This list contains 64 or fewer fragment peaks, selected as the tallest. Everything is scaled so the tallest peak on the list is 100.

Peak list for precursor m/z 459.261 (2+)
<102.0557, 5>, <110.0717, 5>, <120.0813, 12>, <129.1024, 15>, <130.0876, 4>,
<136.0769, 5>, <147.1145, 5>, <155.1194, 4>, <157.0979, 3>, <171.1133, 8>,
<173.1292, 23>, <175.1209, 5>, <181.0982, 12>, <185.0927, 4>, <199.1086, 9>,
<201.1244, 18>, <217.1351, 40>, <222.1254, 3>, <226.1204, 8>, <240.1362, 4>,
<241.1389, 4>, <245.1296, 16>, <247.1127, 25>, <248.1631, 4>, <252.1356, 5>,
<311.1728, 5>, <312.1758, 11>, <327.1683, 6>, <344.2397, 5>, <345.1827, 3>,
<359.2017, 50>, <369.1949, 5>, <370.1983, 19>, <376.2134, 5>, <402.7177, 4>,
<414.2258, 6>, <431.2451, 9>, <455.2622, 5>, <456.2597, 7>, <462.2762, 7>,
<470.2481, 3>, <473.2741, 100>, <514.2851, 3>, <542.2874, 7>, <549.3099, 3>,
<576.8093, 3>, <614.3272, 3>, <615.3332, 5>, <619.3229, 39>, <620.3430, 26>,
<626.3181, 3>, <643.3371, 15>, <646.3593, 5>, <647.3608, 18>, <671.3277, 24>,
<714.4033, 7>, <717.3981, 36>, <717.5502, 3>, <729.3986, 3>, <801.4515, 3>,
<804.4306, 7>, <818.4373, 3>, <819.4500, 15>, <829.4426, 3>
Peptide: LSPFPQTK
Probability: 0.99
Not ruled out: none close
Formula: C43H68N10O12; Monoisotopic mass: 916.5018 Da; Intensity explained: 53%; Cleavages seen: 6 of 7; Cleavage: one end was not made by the enzyme
Ion assignments: 120.0813 = immonium F, 129.1024 = y1-H2O, 130.0876 = y1-NH3, 147.1145 = y1, 157.0979 = internal-SP-CO, 173.1292 = a2, 185.0927 = internal-SP, 201.1244 = b2, 217.1351 = internal-PF-CO, 226.1204 = internal-PQ, 245.1296 = internal-PF, 248.1631 = y2, 327.1683 = internal-PQT, 359.2017 = y6²⁺, 402.7177 = y7²⁺, 455.2622 = y4-H2O, 473.2741 = y4, 620.3430 = y5, 717.3981 = y6, 804.4306 = y7

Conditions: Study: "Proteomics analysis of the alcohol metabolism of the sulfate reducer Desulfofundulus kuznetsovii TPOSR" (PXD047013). Organism(s): Desulfofundulus sp. TPOSR. Experimental condition: strain: TPOSR (DSM 110707); genome: GCF_011393055.1; material: cells; time: mid-exponential phase. Peptides were produced with trypsin as the protease. MS/MS on Orbitrap Exploris 480, fragmentation by HCD.